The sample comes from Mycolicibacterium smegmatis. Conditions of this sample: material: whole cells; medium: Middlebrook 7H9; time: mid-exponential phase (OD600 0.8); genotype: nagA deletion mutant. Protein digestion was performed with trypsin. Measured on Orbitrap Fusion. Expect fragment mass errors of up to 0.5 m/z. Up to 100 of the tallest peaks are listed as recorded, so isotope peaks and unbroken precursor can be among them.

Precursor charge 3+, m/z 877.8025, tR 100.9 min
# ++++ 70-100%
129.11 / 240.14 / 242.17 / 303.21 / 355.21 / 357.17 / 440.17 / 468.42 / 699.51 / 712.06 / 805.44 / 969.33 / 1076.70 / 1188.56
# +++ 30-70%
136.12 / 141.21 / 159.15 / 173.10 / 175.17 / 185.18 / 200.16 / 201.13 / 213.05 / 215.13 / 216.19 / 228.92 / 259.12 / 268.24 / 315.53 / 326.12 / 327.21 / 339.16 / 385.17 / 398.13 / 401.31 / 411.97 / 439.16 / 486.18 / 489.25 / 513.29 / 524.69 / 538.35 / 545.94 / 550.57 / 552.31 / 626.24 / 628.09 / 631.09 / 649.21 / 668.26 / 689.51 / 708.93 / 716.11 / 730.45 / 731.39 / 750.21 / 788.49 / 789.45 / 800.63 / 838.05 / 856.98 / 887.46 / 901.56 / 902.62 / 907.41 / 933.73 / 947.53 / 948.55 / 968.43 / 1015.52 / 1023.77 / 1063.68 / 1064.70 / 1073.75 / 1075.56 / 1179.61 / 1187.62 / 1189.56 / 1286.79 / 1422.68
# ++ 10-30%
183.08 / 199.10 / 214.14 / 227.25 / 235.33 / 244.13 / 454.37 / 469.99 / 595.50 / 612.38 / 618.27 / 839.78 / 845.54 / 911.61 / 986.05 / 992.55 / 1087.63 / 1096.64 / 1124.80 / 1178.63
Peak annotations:
* 175.17 = y1
* 489.25 = y4
* 699.51 = y6
* 947.53 = y8
* 1075.56 = y9
* 1188.56 = y10
* 1422.68 = y12
* 712.06 = y12++
* 968.43 = y16++
* 1073.75 = y18++
* 1187.62 = y20++
* 357.17 = b3
* 486.18 = b4
* 244.13 = b4++
* 1015.52 = b17++
* 845.54 = y14-H2O++
* 1178.63 = y20-H2O++
* 159.15 = imm(W)
* 1189.56 = y10 M+1
Candidates:
  EKVEPLDLVWPHLQFTPLNEAR: 0.99
Modifications: none
Chemical formula: C122H187N31O34
Share of listed intensity explained: 22%
Bonds covered: 12 of 21
From protein: Acyl-CoA dehydrogenase (MSMEG_4826, A0R1P4)
Location: 24-45
Organism: Mycolicibacterium smegmatis
Observed mass: 2630.386 Da
Residues whose order the peaks leave open: E1-K2, P5-L6, D7-W10, P11-H12, F15-T16, N19-A21